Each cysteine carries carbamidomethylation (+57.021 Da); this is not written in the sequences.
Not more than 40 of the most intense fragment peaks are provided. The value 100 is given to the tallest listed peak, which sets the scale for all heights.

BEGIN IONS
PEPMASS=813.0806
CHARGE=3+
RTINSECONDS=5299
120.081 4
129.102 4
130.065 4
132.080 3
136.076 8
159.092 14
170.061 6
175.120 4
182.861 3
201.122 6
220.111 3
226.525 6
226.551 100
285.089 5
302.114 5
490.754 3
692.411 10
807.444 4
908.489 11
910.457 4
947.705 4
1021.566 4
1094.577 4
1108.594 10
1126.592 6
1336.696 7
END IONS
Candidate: WDTQDVEVKDISLTDYIQIR [fairly high, 90%]
Modified residues: none
Error: +1.1 ppm
Explained intensity: 32%
Bond coverage: 8 of 19
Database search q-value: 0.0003
Source protein: Small ribosomal subunit protein uS7 domain-containing protein (FOMPIDRAFT_1022768, S8ECD5)
Location: 24-43
Observed mass: 2436.220 Da
Assignments:
immonium Y: 136.076
immonium W: 159.092
y1: 175.120
b2: 302.114
y5: 692.411
y6: 807.444
y7: 908.489
y8: 1021.566
y9: 1108.594
y11: 1336.696

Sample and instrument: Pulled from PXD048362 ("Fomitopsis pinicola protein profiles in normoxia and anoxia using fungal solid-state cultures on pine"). The sample under study is from Fomitopsis pinicola. Enzymatic digestion was performed using trypsin. The measurements were made on Orbitrap Exploris 480.